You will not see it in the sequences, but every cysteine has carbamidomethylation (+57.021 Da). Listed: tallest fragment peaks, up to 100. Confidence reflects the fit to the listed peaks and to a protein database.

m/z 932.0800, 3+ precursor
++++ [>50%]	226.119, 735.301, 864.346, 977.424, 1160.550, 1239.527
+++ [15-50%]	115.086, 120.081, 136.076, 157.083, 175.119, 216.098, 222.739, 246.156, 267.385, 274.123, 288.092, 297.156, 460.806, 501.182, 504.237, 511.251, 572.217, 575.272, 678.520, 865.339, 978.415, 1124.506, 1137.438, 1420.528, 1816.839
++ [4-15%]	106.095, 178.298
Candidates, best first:
1) LCQKYYSSEPQ[Deamidated]AVDFLECAEEAR (confidence 0.50)
2) LCQ[Deamidated]KYYSSEPQAVDFLECAEEAR (confidence 0.30)
3) LCQKYYSSEPQAVDFLECAEEAR isolated at M+1 (confidence 0.10)
Source protein: Plasminogen activator inhibitor 2 (SERPINB2, P05120)
Location: 144-166
Organism: Homo sapiens
Marked peaks, taking the likeliest candidate: {"120.081": "imm(F)", "136.076": "imm(Y)", "175.119": "y1", "246.156": "y2", "274.123": "b2", "504.237": "y4", "575.272": "y5", "735.301": "y6", "864.346": "y7", "977.424": "y8", "1124.506": "y9", "1239.527": "y10"}

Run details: The sample under study is from Homo sapiens. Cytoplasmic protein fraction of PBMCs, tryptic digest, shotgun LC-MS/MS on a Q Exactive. Sample details: material: peripheral blood mononuclear cells; treatment: inflammatory stimulation plus dexamethasone; extract: cytoplasmic proteins. The protease used was trypsin. Peptides were fragmented with HCD.